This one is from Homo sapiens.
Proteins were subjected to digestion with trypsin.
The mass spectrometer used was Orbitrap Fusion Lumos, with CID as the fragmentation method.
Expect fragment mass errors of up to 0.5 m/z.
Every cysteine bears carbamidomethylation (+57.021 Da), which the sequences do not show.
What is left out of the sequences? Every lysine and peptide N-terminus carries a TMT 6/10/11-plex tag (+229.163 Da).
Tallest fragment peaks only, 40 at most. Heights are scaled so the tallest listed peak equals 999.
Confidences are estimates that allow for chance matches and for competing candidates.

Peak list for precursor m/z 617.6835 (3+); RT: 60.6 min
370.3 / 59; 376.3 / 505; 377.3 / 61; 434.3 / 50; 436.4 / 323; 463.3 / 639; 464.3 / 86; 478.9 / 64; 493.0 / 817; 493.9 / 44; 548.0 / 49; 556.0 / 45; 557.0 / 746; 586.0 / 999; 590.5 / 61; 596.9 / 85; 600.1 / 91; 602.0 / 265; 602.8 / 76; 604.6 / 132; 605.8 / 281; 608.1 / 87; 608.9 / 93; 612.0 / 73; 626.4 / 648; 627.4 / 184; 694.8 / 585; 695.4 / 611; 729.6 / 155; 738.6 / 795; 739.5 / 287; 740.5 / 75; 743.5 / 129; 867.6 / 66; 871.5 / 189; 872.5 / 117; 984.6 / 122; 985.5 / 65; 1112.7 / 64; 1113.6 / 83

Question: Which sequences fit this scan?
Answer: QQEQQLQLYSK
Certainty: 0.99
Other contenders: none

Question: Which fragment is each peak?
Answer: [(493.0, "b(6)^2"), (738.6, "b(10)^2"), (557.0, "b(7)^2"), (626.4, "y(3)"), (463.3, "y(2)"), (694.8, "b(9)^2"), (376.3, "y(1)"), (436.4, "b(5)^2"), (739.5, "y(4)"), (871.5, "b(5)"), (627.4, "y(3) 13C"), (729.6, "b(10)-H2O^2"), (604.6, "b(8)-H2O^2"), (743.5, "b(4)"), (984.6, "b(6)"), (872.5, "b(5) 13C"), (464.3, "y(2) 13C"), (740.5, "y(4) 13C"), (612.0, "prec-H2O^3"), (867.6, "y(5)"), (985.5, "b(6) 13C"), (1112.7, "b(7)"), (377.3, "y(1) 13C"), (370.3, "y(4)^2"), (434.3, "y(5)^2"), (548.0, "b(7)-H2O^2")]

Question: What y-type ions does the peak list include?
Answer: y1, y2, y3, y4 and y5.

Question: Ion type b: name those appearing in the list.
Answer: b4, b5, b6, b7, b9 and b10.